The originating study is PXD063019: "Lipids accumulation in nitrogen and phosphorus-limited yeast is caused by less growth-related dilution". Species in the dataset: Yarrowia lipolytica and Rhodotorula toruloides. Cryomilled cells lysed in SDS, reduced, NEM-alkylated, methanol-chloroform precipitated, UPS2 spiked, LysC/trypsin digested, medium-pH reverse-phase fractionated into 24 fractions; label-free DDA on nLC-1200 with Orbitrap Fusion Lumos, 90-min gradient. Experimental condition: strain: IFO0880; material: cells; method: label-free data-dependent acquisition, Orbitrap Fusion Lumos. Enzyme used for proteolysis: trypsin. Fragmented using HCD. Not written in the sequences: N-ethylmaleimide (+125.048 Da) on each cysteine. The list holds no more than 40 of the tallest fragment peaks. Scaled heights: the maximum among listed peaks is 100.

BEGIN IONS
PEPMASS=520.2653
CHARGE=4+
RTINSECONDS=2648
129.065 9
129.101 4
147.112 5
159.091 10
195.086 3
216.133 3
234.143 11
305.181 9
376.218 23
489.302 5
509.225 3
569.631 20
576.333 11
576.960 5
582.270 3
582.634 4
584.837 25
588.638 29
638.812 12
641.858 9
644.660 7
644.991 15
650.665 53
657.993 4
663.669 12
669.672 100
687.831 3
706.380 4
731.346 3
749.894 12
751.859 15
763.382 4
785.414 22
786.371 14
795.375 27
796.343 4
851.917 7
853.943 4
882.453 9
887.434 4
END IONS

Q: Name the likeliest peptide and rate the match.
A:
- AGWGHASENPRLPESLAASK	99%

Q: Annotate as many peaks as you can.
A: {"y_19+++": 669.67, "y_18+++": 650.67, "y_17+++": 588.64, "b_15++": 795.38, "y_11++": 584.84, "y_4": 376.22, "y_15++": 785.41, "y_16+++": 569.63, "b_14++": 751.86, "b_15-H2O++": 786.37, "b_12++": 638.81, "y_14++": 749.89, "y_6": 576.33, "y_2": 234.14, "imm W": 159.09, "y_3": 305.18, "y_12++": 641.86, "y_17++": 882.45, "b_2": 129.07, "b_16++": 851.92, "y_5": 489.30, "y_1": 147.11, "b_8": 796.34, "b_17++": 887.43, "y_1-H2O": 129.10, "y_13++": 706.38, "y_16++": 853.94, "b_5": 509.23, "int. GH": 195.09, "b_11++": 582.27, "y_2-H2O": 216.13}

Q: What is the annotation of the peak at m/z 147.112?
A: That peak, m/z 147.112, is y_1: the last residue (K), charge 1+.

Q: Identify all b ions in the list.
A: b2, b5, b8, b11, b12, b14, b15, b16 and b17.